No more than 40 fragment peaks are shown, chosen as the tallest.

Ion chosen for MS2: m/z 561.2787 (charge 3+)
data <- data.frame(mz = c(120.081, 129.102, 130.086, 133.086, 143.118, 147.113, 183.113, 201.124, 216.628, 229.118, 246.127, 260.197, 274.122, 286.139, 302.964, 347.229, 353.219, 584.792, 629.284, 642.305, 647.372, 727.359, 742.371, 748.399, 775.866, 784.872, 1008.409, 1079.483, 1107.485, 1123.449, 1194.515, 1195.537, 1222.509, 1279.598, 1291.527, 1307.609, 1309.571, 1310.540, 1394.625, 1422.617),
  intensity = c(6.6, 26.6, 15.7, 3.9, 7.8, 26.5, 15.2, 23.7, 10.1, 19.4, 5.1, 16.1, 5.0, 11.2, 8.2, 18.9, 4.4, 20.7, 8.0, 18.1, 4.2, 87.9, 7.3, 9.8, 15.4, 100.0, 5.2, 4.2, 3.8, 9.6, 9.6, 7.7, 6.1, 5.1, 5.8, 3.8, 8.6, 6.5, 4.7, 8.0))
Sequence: IDGLDFCRDSNVSLK
Confidence: 0.99
Calculated mass: 1680.8141 Da
Mass error: +0.1 ppm
Matched intensity: 70%
Cleavages seen: 9 of 14
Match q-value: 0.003
Residues the ladder does not order: F6-D9, S10-V12
Labelled peaks:
* 120.08 = immonium F
* 129.10 = y1-18
* 130.09 = y1-17
* 147.11 = y1
* 201.12 = a2
* 229.12 = b2
* 260.20 = y2
* 286.14 = b3
* 347.23 = y3
* 584.79 = y10^2
* 642.31 = y11^2
* 647.37 = y6
* 727.36 = y13^2
* 775.87 = y14-18^2
* 784.87 = y14^2

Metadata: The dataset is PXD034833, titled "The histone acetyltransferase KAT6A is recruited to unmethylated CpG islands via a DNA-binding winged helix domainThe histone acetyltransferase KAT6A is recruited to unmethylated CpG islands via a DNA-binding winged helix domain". Organism: Homo sapiens. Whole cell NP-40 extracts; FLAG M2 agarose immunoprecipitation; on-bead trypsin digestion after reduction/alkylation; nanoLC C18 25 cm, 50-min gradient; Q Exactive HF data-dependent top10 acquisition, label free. Recorded for this sample: strain: HEK293; material: cells; extract: FLAG immunoprecipitation. Digestion of the proteins employed trypsin. Instrument = Q Exactive HF; fragmentation = HCD.